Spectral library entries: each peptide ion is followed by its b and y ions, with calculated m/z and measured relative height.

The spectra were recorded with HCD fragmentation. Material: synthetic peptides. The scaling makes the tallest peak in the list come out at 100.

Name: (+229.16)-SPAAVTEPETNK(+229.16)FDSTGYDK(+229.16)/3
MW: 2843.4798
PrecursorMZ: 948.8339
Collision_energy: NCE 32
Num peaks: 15
317.20 100 b1
376.28 86 y1
485.29 14 b3
556.33 29 b4
655.40 29 b5
842.47 14 b12++
867.46 29 y11++
885.49 43 b7
899.47 57 y6
973.52 57 b14++
980.51 71 y13++
1095.55 14 y15++
1096.07 29 b17++
1235.11 29 b19++
1264.65 29 y19++

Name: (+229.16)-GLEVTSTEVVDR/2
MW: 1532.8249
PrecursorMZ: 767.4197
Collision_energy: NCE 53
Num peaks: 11
175.12 99 y1
287.19 65 b1
290.15 10 y2
389.21 5 y3
400.28 39 b2
488.28 8 y4
529.32 100 b3
617.33 2 y5
628.39 29 b4
729.43 10 b5
816.47 5 b6

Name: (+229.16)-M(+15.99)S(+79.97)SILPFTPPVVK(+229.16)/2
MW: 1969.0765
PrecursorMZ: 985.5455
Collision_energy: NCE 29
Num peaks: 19
376.28 39 y1
377.21 9 b1
475.34 17 y2
544.20 7 b2
574.41 2 y3
631.24 2 b3
671.47 7 y4
744.32 21 b4
768.52 100 y5
857.40 59 b5
869.57 20 y6
1016.63 4 y7
1101.53 5 b7
1113.69 91 y8
1202.57 2 b8
1226.77 19 y9
1339.86 4 y10
1426.89 7 y11
1594.82 2 b12

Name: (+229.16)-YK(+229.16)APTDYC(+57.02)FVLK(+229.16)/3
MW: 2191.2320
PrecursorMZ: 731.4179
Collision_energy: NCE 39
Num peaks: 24
375.75 14 b2++
376.28 52 y1
393.23 10 b1
411.27 18 b3++
459.79 2 b4++
489.36 52 y2
510.32 7 b5++
567.83 100 b6++
588.43 24 y3
649.36 11 b7++
729.38 25 b8++
735.50 15 y4
750.49 7 b2
802.91 8 b9++
821.53 6 b3
852.45 4 b10++
895.53 6 y5
900.51 1 y11++
1058.59 7 y6
1134.66 5 b6
1173.62 1 y7
1274.67 1 y8
1297.72 1 b7
1371.72 3 y9

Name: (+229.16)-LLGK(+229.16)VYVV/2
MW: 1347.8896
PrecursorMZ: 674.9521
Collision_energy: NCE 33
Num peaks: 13
217.15 1 y2
343.25 26 b1
435.81 14 b4++
456.34 13 b2
485.35 38 b5++
513.36 2 b3
566.88 91 b6++
616.41 100 b7++
836.54 2 y5
870.62 1 b4
893.57 12 y6
969.69 1 b5
1006.65 14 y7

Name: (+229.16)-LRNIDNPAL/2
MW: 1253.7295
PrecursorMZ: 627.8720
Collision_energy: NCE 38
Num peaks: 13
132.10 2 y1
203.14 3 y2
300.19 18 y3
343.25 2 b1
363.74 2 b4++
414.23 2 y4
421.26 100 b5++
478.28 56 b6++
499.36 1 b2
526.81 49 b7++
562.32 25 b8++
841.51 10 b5
955.55 14 b6

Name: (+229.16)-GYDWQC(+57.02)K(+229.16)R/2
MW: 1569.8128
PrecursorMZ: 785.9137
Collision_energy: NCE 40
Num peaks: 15
175.12 31 y1
287.19 26 b1
450.26 13 b2
503.78 50 y5++
532.38 8 y2
561.29 3 y6++
565.28 100 b3
692.41 7 y3
698.86 10 b7++
751.36 11 b4
820.47 5 y4
879.42 12 b5
1006.55 53 y5
1039.45 5 b6
1121.57 4 y6